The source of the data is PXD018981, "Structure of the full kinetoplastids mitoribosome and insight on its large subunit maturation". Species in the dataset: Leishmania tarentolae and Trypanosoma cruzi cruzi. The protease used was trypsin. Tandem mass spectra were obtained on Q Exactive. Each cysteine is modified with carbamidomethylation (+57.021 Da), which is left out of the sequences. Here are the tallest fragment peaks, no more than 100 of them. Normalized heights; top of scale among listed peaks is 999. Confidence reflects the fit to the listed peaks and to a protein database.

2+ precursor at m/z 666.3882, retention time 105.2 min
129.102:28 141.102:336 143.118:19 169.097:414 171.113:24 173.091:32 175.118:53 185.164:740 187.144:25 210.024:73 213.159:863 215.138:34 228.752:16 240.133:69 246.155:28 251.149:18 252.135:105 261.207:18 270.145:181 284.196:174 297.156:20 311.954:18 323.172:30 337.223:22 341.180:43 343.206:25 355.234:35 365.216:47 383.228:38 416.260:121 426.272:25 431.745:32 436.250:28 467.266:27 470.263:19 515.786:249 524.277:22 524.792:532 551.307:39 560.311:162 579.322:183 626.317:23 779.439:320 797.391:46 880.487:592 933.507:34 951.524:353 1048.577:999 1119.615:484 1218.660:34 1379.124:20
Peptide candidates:
1) LVAPATLSYGLAR | 99%
Modified residues: none
Chemical formula: C61H102N16O17
Bonds covered: 9 of 12
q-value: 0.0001
Observed mass: 1330.762 Da
What each peak is:
175.12: y1
246.16: y2
416.26: y4
579.32: y5
779.44: y7
880.49: y8
951.52: y9
1048.58: y10
524.79: y10++
1119.62: y11
560.31: y11++
213.16: b2
284.20: b3
431.75: y8-H2O++
933.51: y9-H2O
515.79: y10-H2O++
551.31: y11-H2O++
185.16: a2
141.10: int. AP-CO
143.12: int. VA-CO
169.10: int. AP
171.11: int. VA
173.09: int. AT
187.14: int. TL-CO
215.14: int. TL
240.13: int. APA
252.14: int. PAT-H2O
270.15: int. PAT
341.18: int. APAT
383.23: int. PATL
470.26: int. PATLS